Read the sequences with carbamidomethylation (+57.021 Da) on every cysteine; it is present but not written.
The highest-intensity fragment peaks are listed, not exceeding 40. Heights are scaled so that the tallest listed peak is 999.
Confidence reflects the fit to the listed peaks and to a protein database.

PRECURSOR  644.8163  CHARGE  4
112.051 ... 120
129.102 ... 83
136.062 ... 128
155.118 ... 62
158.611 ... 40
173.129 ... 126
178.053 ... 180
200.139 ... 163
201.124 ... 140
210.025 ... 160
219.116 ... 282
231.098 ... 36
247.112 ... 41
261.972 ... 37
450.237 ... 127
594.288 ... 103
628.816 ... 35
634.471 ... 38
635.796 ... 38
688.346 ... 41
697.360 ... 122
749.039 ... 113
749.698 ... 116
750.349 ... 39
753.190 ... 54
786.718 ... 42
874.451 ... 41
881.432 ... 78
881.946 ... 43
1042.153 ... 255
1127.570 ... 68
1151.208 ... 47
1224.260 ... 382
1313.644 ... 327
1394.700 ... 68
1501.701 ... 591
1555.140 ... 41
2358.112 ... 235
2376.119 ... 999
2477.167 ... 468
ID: VTEGENGKFIGMGEIDDEGRVAPR
Confidence: 90%
Modifications: none
Chemical formula: C108H174N32O39S
Monoisotopic mass: 2575.2337 Da
Precursor mass error: +0.9 ppm
Share of listed intensity explained: 55%
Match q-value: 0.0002
Organism: Escherichia coli
Measured neutral mass: 2575.236 Da
Order not shown by the fragments: G4-K8, F9-I10, G11-M12, I15-D16, D17-R24
Peak identities: 173.129: a2+; 201.124: b2+; 231.098: internal TE; 450.237: y8++; 628.816: y11++; 749.698: y21+++; 881.432: y16++; 1127.570: y10+; 1313.644: y12+; 1501.701: y14+; 2358.112: y22-H2O+; 2376.119: y22+; 2477.167: y23+

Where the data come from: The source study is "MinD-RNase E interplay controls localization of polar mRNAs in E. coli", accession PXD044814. Species: Escherichia coli. Experimental condition: strain: chi1488 (minicell-producing); material: minicells (cell poles); extract: anti-GFP pull-down of MS2-GFP-bound RNA, on-bead tryptic digest. Proteins were proteolysed with trypsin. Note that the instrument was Q Exactive Plus. Charge deconvolution was applied to those fragments whose charge was readable.